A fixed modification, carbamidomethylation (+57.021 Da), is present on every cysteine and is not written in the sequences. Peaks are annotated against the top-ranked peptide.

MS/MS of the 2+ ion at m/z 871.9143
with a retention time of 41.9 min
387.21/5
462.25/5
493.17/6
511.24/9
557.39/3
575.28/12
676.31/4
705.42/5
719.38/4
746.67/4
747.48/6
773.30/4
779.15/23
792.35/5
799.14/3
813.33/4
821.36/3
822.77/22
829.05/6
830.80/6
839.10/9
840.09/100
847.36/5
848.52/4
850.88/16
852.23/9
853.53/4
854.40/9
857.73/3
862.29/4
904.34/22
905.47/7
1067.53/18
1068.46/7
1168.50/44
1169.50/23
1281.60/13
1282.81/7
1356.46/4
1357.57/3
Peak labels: 1168.50 y10, 1169.50 y10 13C, 779.15 y13++, 904.34 y8, 1067.53 y9, 1281.60 y11, 575.28 b5, 905.47 y8 13C, 1068.46 y9 13C, 705.42 y12++, 847.36 y7, 387.21 y3, 462.25 b4, 676.31 b6, 719.38 y6, 1356.46 b12, 821.36 b7-H2O, 1357.57 b12 13C
Best hit: GEM(+15.99)KITYGQCGDVLR (0.99)
Chemical formula: C72H119N21O25S2
Theoretical neutral mass: 1741.8127 Da
Matched intensity: 46%
Measured neutral mass: 1741.814 Da
Stretches of unproven order: G1-E2, C10-D12, V13-R15

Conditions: The origin of the sample is Mus musculus. Recorded for this sample: strain: C57BL/6J; material: soleus muscle; treatment: hypergravity. Protease: trypsin. Which instrument? LTQ Orbitrap Elite. The fragment scans are low resolution (about ±0.5 m/z).